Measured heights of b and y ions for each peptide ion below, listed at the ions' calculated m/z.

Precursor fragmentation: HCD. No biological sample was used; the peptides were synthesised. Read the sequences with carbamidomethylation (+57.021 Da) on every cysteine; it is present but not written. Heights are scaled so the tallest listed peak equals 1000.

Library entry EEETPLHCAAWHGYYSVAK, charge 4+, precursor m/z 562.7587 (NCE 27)
MZ:147.113; rel:50; ann:y1+
MZ:218.150; rel:20; ann:y2+
MZ:259.092; rel:30; ann:b2+
MZ:404.250; rel:10; ann:y4+
MZ:462.732; rel:30; ann:y8++
MZ:517.238; rel:140; ann:y13+++
MZ:554.933; rel:40; ann:y14+++
MZ:555.772; rel:20; ann:y9++
MZ:567.314; rel:10; ann:y5+
MZ:587.284; rel:1000; ann:y15+++
MZ:591.291; rel:10; ann:y10++
MZ:620.966; rel:290; ann:y16+++
MZ:626.809; rel:20; ann:y11++
MZ:663.981; rel:150; ann:y17+++
MZ:706.824; rel:80; ann:y12++
MZ:706.995; rel:10; ann:y18+++
MZ:730.377; rel:30; ann:y6+
MZ:775.354; rel:130; ann:y13++
MZ:787.398; rel:90; ann:y7+
MZ:831.896; rel:30; ann:y14++
MZ:836.378; rel:10; ann:b7+
MZ:880.422; rel:50; ann:y15++
MZ:924.457; rel:20; ann:y8+

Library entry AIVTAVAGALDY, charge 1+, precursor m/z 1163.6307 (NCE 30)
MZ:185.128; rel:156; ann:b2+
MZ:284.197; rel:256; ann:b3+
MZ:297.108; rel:144; ann:y2+
MZ:385.245; rel:322; ann:b4+
MZ:456.282; rel:1000; ann:b5+
MZ:555.350; rel:433; ann:b6+
MZ:626.387; rel:256; ann:b7+
MZ:683.409; rel:433; ann:b8+
MZ:754.446; rel:256; ann:b9+

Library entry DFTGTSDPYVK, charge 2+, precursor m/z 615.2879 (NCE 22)
MZ:147.113; rel:167; ann:y1+
MZ:246.181; rel:48; ann:y2+
MZ:263.103; rel:786; ann:b2+
MZ:364.150; rel:452; ann:b3+
MZ:421.172; rel:71; ann:b4+
MZ:484.240; rel:571; ann:y9++
MZ:506.297; rel:452; ann:y4+
MZ:522.219; rel:119; ann:b5+
MZ:557.774; rel:48; ann:y10++
MZ:621.324; rel:119; ann:y5+
MZ:708.356; rel:428; ann:y6+
MZ:724.278; rel:48; ann:b7+
MZ:809.404; rel:286; ann:y7+
MZ:866.425; rel:1000; ann:y8+
MZ:967.473; rel:1000; ann:y9+
MZ:1083.463; rel:71; ann:b10+

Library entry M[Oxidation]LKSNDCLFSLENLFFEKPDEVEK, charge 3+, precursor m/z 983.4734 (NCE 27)
MZ:147.113; rel:417; ann:y1+
MZ:261.127; rel:250; ann:b2+
MZ:276.155; rel:250; ann:y2+
MZ:375.224; rel:167; ann:y3+
MZ:389.222; rel:167; ann:b3+
MZ:504.266; rel:250; ann:y4+
MZ:560.780; rel:167; ann:y9++
MZ:590.297; rel:83; ann:b5+
MZ:606.773; rel:250; ann:b10++
MZ:634.314; rel:333; ann:y10++
MZ:705.324; rel:250; ann:b6+
MZ:716.346; rel:1000; ann:y6+
MZ:727.836; rel:167; ann:b12++
MZ:747.877; rel:250; ann:y12++
MZ:784.858; rel:250; ann:b13++
MZ:841.400; rel:333; ann:b14++
MZ:844.441; rel:417; ann:y7+
MZ:865.354; rel:167; ann:b7+
MZ:973.484; rel:333; ann:y8+
MZ:985.991; rel:83; ann:y16++
MZ:1120.552; rel:750; ann:y9+
MZ:1122.548; rel:167; ann:y18++
MZ:1125.507; rel:250; ann:b9+
MZ:1212.539; rel:167; ann:b10+
MZ:1267.620; rel:667; ann:y10+
MZ:1280.599; rel:333; ann:y21++
MZ:1344.647; rel:83; ann:y22++
MZ:1380.705; rel:83; ann:y11+
MZ:1494.747; rel:167; ann:y12+

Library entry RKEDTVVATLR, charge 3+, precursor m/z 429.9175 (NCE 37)
MZ:175.119; rel:360; ann:y1+
MZ:265.140; rel:60; ann:b4++
MZ:285.203; rel:50; ann:b2+
MZ:288.203; rel:90; ann:y2+
MZ:315.664; rel:40; ann:b5++
MZ:365.198; rel:20; ann:b6++
MZ:389.251; rel:270; ann:y3+
MZ:414.246; rel:90; ann:b3+
MZ:460.288; rel:1000; ann:y4+
MZ:529.273; rel:480; ann:b4+
MZ:559.356; rel:920; ann:y5+
MZ:630.321; rel:230; ann:b5+
MZ:658.425; rel:80; ann:y6+
MZ:729.389; rel:140; ann:b6+
MZ:759.472; rel:20; ann:y7+

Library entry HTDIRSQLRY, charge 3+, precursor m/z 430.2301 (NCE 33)
MZ:182.081; rel:70; ann:y1+
MZ:239.114; rel:60; ann:b2+
MZ:338.182; rel:20; ann:y2+
MZ:354.141; rel:150; ann:b3+
MZ:411.733; rel:20; ann:y6++
MZ:419.712; rel:10; ann:b7++
MZ:451.266; rel:30; ann:y3+
MZ:468.275; rel:1000; ann:y7++
MZ:525.788; rel:90; ann:y8++
MZ:554.305; rel:20; ann:b9++
MZ:576.312; rel:290; ann:y9++
MZ:579.325; rel:30; ann:y4+
MZ:666.357; rel:110; ann:y5+

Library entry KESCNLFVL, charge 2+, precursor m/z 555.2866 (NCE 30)
MZ:132.102; rel:340; ann:y1+
MZ:231.170; rel:420; ann:y2+
MZ:258.145; rel:10; ann:b2+
MZ:310.129; rel:90; ann:b5++
MZ:345.177; rel:10; ann:b3+
MZ:366.671; rel:230; ann:b6++
MZ:378.239; rel:10; ann:y3+
MZ:440.205; rel:50; ann:b7++
MZ:505.208; rel:20; ann:b4+
MZ:619.250; rel:270; ann:b5+
MZ:732.334; rel:760; ann:b6+
MZ:852.428; rel:20; ann:y7+
MZ:879.403; rel:1000; ann:b7+
MZ:978.471; rel:320; ann:b8+

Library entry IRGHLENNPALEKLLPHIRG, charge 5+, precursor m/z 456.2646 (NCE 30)
MZ:232.140; rel:20; ann:y2+
MZ:232.640; rel:30; ann:b4++
MZ:241.645; rel:10; ann:y4++
MZ:270.192; rel:10; ann:b2+
MZ:289.182; rel:20; ann:b5++
MZ:290.172; rel:90; ann:y5++
MZ:345.224; rel:70; ann:y3+
MZ:346.714; rel:10; ann:y6++
MZ:353.703; rel:70; ann:b6++
MZ:392.580; rel:20; ann:y10+++
MZ:403.256; rel:20; ann:y7++
MZ:410.725; rel:170; ann:b7++
MZ:448.610; rel:50; ann:y12+++
MZ:464.273; rel:160; ann:b4+
MZ:467.303; rel:110; ann:y8++
MZ:467.746; rel:1000; ann:b8++
MZ:482.283; rel:70; ann:y4+
MZ:516.273; rel:60; ann:b9++
MZ:529.298; rel:20; ann:b14+++
MZ:531.825; rel:50; ann:y9++
MZ:551.791; rel:60; ann:b10++
MZ:577.357; rel:40; ann:b5+
MZ:579.336; rel:430; ann:y5+
MZ:588.367; rel:80; ann:y10++
MZ:623.885; rel:20; ann:y11++
MZ:672.411; rel:30; ann:y12++
MZ:692.420; rel:110; ann:y6+
MZ:706.399; rel:30; ann:b6+
MZ:805.504; rel:90; ann:y7+
MZ:820.442; rel:10; ann:b7+
MZ:933.599; rel:20; ann:y8+
MZ:934.485; rel:10; ann:b8+

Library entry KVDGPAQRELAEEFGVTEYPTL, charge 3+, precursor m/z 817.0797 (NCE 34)
MZ:132.102; rel:100; ann:y1+
MZ:228.171; rel:40; ann:b2+
MZ:233.150; rel:400; ann:y2+
MZ:330.202; rel:1000; ann:y3+
MZ:343.198; rel:180; ann:b3+
MZ:400.219; rel:20; ann:b4+
MZ:493.266; rel:100; ann:y4+
MZ:547.801; rel:10; ann:b10++
MZ:583.320; rel:30; ann:b11++
MZ:647.841; rel:90; ann:b12++
MZ:696.367; rel:10; ann:b7+
MZ:712.362; rel:220; ann:b13++
MZ:785.897; rel:170; ann:b14++
MZ:814.407; rel:430; ann:b15++
MZ:863.942; rel:290; ann:b16++
MZ:914.465; rel:120; ann:b17++
MZ:978.987; rel:200; ann:b18++
MZ:1060.518; rel:60; ann:b19++
MZ:1094.595; rel:30; ann:b10+
MZ:1165.632; rel:30; ann:b11+
MZ:1294.675; rel:30; ann:b12+
MZ:1423.718; rel:30; ann:b13+

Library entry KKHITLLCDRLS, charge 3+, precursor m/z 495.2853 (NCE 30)
MZ:106.050; rel:50; ann:y1+
MZ:110.071; rel:30; ann:imm. H
MZ:129.102; rel:100; ann:b2++
MZ:254.174; rel:30; ann:b4++
MZ:257.197; rel:50; ann:b2+
MZ:304.698; rel:90; ann:b5++
MZ:325.650; rel:100; ann:y5++
MZ:361.240; rel:310; ann:b6++
MZ:375.235; rel:70; ann:y3+
MZ:382.192; rel:130; ann:y6++
MZ:394.256; rel:40; ann:b3+
MZ:417.782; rel:320; ann:b7++
MZ:438.734; rel:30; ann:y7++
MZ:490.262; rel:240; ann:y4+
MZ:497.797; rel:40; ann:b8++
MZ:507.340; rel:80; ann:b4+
MZ:608.388; rel:100; ann:b5+
MZ:614.329; rel:60; ann:y10++
MZ:633.361; rel:50; ann:b10++
MZ:650.293; rel:1000; ann:y5+
MZ:678.377; rel:50; ann:y11++
MZ:689.903; rel:20; ann:b11++
MZ:721.472; rel:140; ann:b6+
MZ:763.377; rel:480; ann:y6+
MZ:834.556; rel:30; ann:b7+
MZ:876.461; rel:180; ann:y7+
MZ:977.508; rel:70; ann:y8+
MZ:1090.593; rel:10; ann:y9+

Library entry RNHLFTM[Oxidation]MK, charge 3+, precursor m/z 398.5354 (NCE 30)
MZ:147.113; rel:170; ann:y1+
MZ:204.609; rel:190; ann:b3++
MZ:261.151; rel:120; ann:b4++
MZ:271.151; rel:180; ann:b2+
MZ:278.153; rel:110; ann:y2+
MZ:334.685; rel:60; ann:b5++
MZ:385.209; rel:80; ann:b6++
MZ:408.210; rel:1000; ann:b3+
MZ:425.189; rel:70; ann:y3+
MZ:458.727; rel:10; ann:b7++
MZ:521.294; rel:140; ann:b4+
MZ:526.236; rel:170; ann:y4+
MZ:668.363; rel:40; ann:b5+
MZ:673.305; rel:220; ann:y5+
MZ:786.389; rel:20; ann:y6+